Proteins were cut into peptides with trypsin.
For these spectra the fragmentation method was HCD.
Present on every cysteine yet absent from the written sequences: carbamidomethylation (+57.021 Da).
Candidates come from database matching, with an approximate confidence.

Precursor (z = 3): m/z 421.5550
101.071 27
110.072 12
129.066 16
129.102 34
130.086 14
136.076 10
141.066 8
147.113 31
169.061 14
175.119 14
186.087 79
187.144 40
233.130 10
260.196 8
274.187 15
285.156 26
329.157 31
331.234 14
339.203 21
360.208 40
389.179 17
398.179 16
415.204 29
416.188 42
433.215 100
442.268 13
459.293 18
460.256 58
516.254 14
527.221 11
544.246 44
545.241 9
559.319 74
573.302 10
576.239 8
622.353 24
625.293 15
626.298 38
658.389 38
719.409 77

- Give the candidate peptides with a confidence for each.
  RGDSQPYQALK
Posterior probability: 99%
Alternatives: none in contention

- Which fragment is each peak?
  147.113 -> y1+ +K | 260.196 -> y2+ +L | 331.234 -> y3+ +A | 459.293 -> y4+ +Q | 622.353 -> y5+ +Y | 719.409 -> y6+ +P | 360.208 -> y6++ | 329.157 -> b3+ +RGD | 416.188 -> b4+ +S | 544.246 -> b5+ +Q | 129.102 -> y1-H2O+ | 130.086 -> y1-NH3+ | 442.268 -> y4-NH3+ | 398.179 -> b4-H2O+ | 527.221 -> b5-NH3+ | 516.254 -> a5+ | 389.179 -> QPY internal | 573.302 -> PYQAL internal | 101.071 -> Imm-Q | 136.076 -> Imm-Y

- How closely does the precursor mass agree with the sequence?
  Theory gives m/z 421.5544; the error is then +1.3 ppm.